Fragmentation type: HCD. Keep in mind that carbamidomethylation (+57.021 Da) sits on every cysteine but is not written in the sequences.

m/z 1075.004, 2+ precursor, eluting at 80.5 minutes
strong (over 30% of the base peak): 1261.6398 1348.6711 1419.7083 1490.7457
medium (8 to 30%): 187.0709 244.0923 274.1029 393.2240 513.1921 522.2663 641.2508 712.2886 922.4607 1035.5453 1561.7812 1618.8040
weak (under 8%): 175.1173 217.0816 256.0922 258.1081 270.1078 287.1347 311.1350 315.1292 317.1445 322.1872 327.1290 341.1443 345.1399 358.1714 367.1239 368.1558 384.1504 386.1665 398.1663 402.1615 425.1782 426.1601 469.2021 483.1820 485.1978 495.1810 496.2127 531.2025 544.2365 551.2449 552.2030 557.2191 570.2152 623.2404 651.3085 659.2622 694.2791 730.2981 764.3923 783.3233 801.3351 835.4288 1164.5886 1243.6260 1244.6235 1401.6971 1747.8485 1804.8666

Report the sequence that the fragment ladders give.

The precursor appears at m/z 1075.004 with charge 2+; its neutral mass is 2147.993 Da.

y series read C-terminus first; origin at water plus a proton (19.018):
y1 175.1173: +156.0995 = R
y2 322.1872: +147.0699 = F
y3 393.2240: +71.0368 = A
y4 522.2663: +129.0423 = E
y5 651.3085: +129.0422 = E
y6 764.3923: +113.0838 = L/I
y7 835.4288: +71.0365 = A
y8 922.4607: +87.0319 = S
y9 1035.5453: +113.0846 = L/I
y10 1164.5886: +129.0433 = E
y11 1261.6398: +97.0512 = P
y12 1348.6711: +87.0313 = S
y13 1419.7083: +71.0372 = A
y14 1490.7457: +71.0374 = A
y15 1561.7812: +71.0355 = A
y16 1618.8040: +57.0228 = G
y17 1747.8485: +129.0445 = E
y18 1804.8666: +57.0181 = G
Interval from the last y ion to the full peptide (MH+): 344.13 = residues left unassigned

b fragments, read from the N-terminus, starting with one proton (1.007):
b2 217.0816: +216.0743 = a gap that fits D + T, or E + S (order open)
b3 274.1029: +57.0213 = G
b4 345.1399: +71.0370 = A
b5 402.1615: +57.0216 = G
b6 531.2025: +129.0410 = E
b? 659.2622: +128.0597 = a gap that fits Q, or A + G (order open)
b? 730.2981: +71.0359 = A
b? 801.3351: +71.0370 = A

These singly charged ions give only part of the sequence: {216.0743}GAGEGAAASPELSALEEAFR. I and L are not distinguished.

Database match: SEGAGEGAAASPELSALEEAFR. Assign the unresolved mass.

216.0743 = SE (calculated 216.075)
The whole peptide comes to 2147.997 Da, against 2147.993 measured.

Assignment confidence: 99%
What each peak is:
- y1, 175.1173
- int EG, 187.0709
- b2, 217.0816
- int GEG, 244.0923
- b3-H2O, 256.0922
- int EGA, 258.1081
- b3, 274.1029
- int EGAG, 315.1292
- a4, 317.1445
- y2, 322.1872
- b4-H2O, 327.1290
- b4, 345.1399
- b5-H2O, 384.1504
- y3, 393.2240
- b5, 402.1615
- b6-H2O, 513.1921
- y4, 522.2663
- b6, 531.2025
- b7-H2O, 570.2152
- b8-H2O, 641.2508
- y5, 651.3085
- b8, 659.2622
- b9-H2O, 712.2886
- b9, 730.2981
- y6, 764.3923
- b10-H2O, 783.3233
- b10, 801.3351
- y7, 835.4288
- y8, 922.4607
- y9, 1035.5453
- y10, 1164.5886
- y11-H2O, 1243.6260
- y11-NH3, 1244.6235
- y11, 1261.6398
- y12, 1348.6711
- y13-H2O, 1401.6971
- y13, 1419.7083
- y14, 1490.7457
- y15, 1561.7812
- y16, 1618.8040
- y17, 1747.8485
- y18, 1804.8666